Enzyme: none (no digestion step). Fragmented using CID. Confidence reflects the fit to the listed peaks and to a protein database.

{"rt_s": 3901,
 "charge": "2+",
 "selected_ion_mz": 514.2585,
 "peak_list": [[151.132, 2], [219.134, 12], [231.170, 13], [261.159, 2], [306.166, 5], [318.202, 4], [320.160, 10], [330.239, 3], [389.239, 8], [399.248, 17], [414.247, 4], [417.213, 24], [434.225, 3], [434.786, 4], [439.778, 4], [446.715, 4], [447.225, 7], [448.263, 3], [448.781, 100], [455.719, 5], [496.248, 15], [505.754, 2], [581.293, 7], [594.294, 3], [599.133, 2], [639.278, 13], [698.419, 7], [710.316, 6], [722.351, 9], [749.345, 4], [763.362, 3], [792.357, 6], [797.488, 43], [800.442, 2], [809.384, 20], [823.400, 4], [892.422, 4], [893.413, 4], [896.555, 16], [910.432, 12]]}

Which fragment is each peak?
| m/z | ion |
|---|---|
| 261.159 | b2 |
| 306.166 | y3 |
| 434.225 | y4 |
| 447.225 | b4 |
| 581.293 | y5 |
| 594.294 | b5 |
| 722.351 | b6 |
| 749.345 | y7-H2O |
| 823.400 | b7 |
| 892.422 | b8-H2O |
| 893.413 | b8-NH3 |
| 910.432 | b8 |

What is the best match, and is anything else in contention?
{"FIGEFQTSV": 0.99}
Likely also present: VFDNYAVTV/2 at m/z 514.26, with y2 219.134, y3 318.202, y4 389.239, b5 639.278, b6 710.316, b7 809.384